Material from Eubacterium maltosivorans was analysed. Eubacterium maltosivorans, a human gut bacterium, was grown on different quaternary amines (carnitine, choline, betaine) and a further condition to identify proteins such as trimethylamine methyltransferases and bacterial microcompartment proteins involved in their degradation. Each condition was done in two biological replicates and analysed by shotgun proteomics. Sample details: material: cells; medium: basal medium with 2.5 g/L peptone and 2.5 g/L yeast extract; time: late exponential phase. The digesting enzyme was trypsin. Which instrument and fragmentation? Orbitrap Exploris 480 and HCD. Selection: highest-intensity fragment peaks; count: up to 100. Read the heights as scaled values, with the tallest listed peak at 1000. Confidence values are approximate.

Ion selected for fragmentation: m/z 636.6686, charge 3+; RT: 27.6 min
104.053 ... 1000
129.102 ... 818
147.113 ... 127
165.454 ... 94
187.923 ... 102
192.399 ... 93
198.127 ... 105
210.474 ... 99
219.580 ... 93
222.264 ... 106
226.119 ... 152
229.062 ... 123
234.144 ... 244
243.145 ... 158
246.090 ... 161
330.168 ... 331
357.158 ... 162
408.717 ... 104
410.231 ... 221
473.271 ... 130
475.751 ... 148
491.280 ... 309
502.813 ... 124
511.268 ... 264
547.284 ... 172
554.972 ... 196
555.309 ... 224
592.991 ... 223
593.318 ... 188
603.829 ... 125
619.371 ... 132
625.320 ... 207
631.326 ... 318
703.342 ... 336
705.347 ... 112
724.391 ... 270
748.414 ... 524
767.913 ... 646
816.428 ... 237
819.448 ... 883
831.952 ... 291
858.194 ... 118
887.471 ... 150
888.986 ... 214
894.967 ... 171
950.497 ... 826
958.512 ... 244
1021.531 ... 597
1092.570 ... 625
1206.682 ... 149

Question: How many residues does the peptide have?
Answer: Peptide length = 18 residues.

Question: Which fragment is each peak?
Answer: [(104.053, "imm(M)"), (129.102, "y1-H2O"), (147.113, "y1"), (229.062, "b2-NH3"), (234.144, "y2"), (243.145, "internal NK"), (246.090, "b2"), (330.168, "internal SEL"), (357.158, "b3-NH3"), (408.717, "b7^2+"), (410.231, "y8^2+"), (473.271, "y5-H2O"), (475.751, "y9^2+"), (491.280, "y5"), (511.268, "y10^2+"), (554.972, "y16^3+"), (555.309, "y16^3+ iso1"), (592.991, "y17^3+"), (619.371, "y6"), (703.342, "b6"), (724.391, "y14^2+"), (748.414, "y7"), (767.913, "y15^2+"), (816.428, "b7"), (819.448, "y8"), (831.952, "y16^2+"), (887.471, "b8"), (888.986, "y17^2+"), (950.497, "y9"), (958.512, "b9"), (1021.531, "y10"), (1092.570, "y11")]

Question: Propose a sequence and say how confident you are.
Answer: MNKSELIAAMAEKSGLSK
Confidence: 99%